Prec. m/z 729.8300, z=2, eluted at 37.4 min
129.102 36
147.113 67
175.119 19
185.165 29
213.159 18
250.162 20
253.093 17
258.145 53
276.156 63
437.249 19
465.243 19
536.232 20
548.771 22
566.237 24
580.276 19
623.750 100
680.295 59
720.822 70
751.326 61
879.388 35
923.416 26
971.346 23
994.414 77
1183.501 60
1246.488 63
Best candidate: VIDHDQAGSMEEK
Confidence: 0.99
PTMs: none | Molecular formula: C59H95N17O24S | Calculated mass: 1457.6457 Da | Mass error: -0.1 ppm | Matched intensity: 92% | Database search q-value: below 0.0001 | Precursor neutral mass: 1457.645 Da
Explained peaks:
ion	m/z
y1-H2O	129.102
y1	147.113
a2	185.165
b2	213.159
int. DH	253.093
y2-H2O	258.145
y2	276.156
a4	437.249
b4	465.243
y4	536.232
y10²⁺	566.237
b5	580.276
y11²⁺	623.750
y6	680.295
precursor-H2O²⁺	720.822
y7	751.326
y8	879.388
b9	923.416
y9	994.414
b11	1183.501
y11	1246.488

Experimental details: organism=Pseudomonas aeruginosa PAO1. Sample conditions: strain: PAO1; material: cell lysate; medium: iron-starvation medium. The sample was digested using trypsin. The instrument used was Q Exactive.